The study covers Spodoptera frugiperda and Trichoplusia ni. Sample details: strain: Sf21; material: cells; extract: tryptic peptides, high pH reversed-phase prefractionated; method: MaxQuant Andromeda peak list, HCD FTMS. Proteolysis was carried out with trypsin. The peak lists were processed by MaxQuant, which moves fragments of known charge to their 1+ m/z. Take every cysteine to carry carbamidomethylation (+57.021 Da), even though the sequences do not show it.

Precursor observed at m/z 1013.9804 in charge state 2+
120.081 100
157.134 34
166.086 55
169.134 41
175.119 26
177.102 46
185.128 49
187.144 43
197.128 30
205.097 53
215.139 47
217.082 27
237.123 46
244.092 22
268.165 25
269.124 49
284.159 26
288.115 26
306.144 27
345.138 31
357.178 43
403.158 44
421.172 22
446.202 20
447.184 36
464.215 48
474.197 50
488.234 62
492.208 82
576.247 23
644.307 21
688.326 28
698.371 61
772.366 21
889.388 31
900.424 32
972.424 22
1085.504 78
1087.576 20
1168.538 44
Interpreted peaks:
166.086,y1 +F
237.123,y2 +A
205.097,b2 +GF
306.144,b3 +T
421.172,b4 +D
492.208,b5 +A
688.326,b7 +PV
403.158,b4-H2O
474.197,b5-H2O
177.102,a2
464.215,a5
268.165,APV internal
284.159,PVS internal
120.081,Imm-F
Possible sequences:
1. GFTDAPVSGGVM(ox)GAQNATLAF, probability 90%
Formula: C88H135N23O30S; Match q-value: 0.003; Neutral mass: 2025.946 Da; Stretches of unproven order: G1-F2, P6-V7, S8-L19